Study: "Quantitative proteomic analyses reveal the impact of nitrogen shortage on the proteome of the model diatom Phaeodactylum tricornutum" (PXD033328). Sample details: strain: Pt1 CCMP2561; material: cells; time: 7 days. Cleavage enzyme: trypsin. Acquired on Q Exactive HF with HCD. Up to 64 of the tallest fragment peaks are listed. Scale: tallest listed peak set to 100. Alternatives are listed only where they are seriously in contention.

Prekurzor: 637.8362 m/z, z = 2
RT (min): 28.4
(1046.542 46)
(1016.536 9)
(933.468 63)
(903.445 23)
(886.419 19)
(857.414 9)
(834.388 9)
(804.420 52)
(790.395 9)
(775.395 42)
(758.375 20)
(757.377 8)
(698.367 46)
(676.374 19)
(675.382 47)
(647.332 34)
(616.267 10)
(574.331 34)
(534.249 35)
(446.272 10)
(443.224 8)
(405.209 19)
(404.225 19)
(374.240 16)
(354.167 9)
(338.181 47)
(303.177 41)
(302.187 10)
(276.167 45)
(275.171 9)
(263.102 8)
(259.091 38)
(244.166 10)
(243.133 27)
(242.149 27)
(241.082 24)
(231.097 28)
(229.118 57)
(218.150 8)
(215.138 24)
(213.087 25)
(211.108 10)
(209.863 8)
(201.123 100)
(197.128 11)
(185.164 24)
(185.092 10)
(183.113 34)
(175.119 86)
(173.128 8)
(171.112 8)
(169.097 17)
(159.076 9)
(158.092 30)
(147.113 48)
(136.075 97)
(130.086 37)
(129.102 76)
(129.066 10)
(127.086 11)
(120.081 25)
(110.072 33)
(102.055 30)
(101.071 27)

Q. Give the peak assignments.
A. 175.119 is y1 +R; 276.167 is y2 +T; 404.225 is y3 +Q; 574.331 is y5 +GI; 675.382 is y6 +T; 804.420 is y7 +E; 933.468 is y8 +E; 1046.542 is y9 +L; 229.118 is b2 +EV; 158.092 is y1-NH3; 211.108 is b2-H2O; 102.055 is a1; 201.123 is a2; 101.071 is Q immonium

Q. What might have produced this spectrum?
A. EVLEETGIQTR
Posterior probability: 99%
Other possibilities: none found

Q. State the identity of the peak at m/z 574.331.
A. Identity of m/z 574.331: y5 - the last 5 residues (GIQTR), charge 1+.